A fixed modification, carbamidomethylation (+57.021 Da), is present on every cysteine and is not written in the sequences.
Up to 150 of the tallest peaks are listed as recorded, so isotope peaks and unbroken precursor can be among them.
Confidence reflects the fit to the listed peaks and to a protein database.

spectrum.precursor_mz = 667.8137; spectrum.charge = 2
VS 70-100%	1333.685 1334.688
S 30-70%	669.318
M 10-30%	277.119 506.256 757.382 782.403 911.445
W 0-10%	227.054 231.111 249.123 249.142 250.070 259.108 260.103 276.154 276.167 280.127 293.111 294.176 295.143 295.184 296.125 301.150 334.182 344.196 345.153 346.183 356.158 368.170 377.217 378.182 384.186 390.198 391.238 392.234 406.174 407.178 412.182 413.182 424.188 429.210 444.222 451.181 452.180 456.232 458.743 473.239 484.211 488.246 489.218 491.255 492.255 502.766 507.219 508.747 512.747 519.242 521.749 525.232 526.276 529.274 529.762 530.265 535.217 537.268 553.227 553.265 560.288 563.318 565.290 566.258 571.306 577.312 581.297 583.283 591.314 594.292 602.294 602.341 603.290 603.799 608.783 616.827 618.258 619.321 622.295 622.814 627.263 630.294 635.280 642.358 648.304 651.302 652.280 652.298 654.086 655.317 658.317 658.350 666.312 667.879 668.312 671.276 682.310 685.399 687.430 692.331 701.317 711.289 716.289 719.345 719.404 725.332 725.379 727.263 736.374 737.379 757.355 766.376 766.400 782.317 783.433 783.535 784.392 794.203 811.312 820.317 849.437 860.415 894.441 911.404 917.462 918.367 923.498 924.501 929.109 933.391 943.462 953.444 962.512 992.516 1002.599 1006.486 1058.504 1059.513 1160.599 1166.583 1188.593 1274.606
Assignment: EFFELYETTR (confidence 99%)
PTMs: none | Theoretical neutral mass: 1333.6190 Da | Precursor mass error: -4.6 ppm | Intensity explained: 25% | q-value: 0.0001 | Protein: U1 SNP1-associating protein 1 (USA1, Q03714) | Protein's organism: Saccharomyces cerevisiae | Precursor neutral mass: 1333.613 Da | Order taken from the database: L5-Y6, T9-R10
Fragment ions: a2 249.123, b2-H2O 259.108, y2 276.167, b2 277.119, y3 377.217, int(FEL) 390.198, b3-H2O 406.174, b3-H2O M+1 407.178, b3 424.188, y7^2 456.232, y4-H2O 488.246, y4 506.256, a4 525.232, y8^2 529.762, y8^2 M+1 530.265, b4-H2O 535.217, int(FFEL) 537.268, b4 553.227, int(FELY) 553.265, y9-H2O^2 594.292, y9^2 603.290, b5-H2O 648.304, y5-H2O 651.302, y5-NH3 652.280, y6 782.403, y7 911.445, y8 1058.504, y8 M+1 1059.513
Another precursor seems to contribute: RTDIGVDWPFK/2 at m/z 667.35, with y4 577.312, b6 642.358, b7 757.382, b8 943.462

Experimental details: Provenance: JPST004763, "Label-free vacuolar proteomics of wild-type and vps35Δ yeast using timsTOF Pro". The biological material was derived from Saccharomyces cerevisiae. Sample details: strain: BY4741; material: isolated vacuoles; genotype: vps35 deletion; time: stationary phase. Proteins were cut into peptides with trypsin. Which instrument? timsTOF Pro.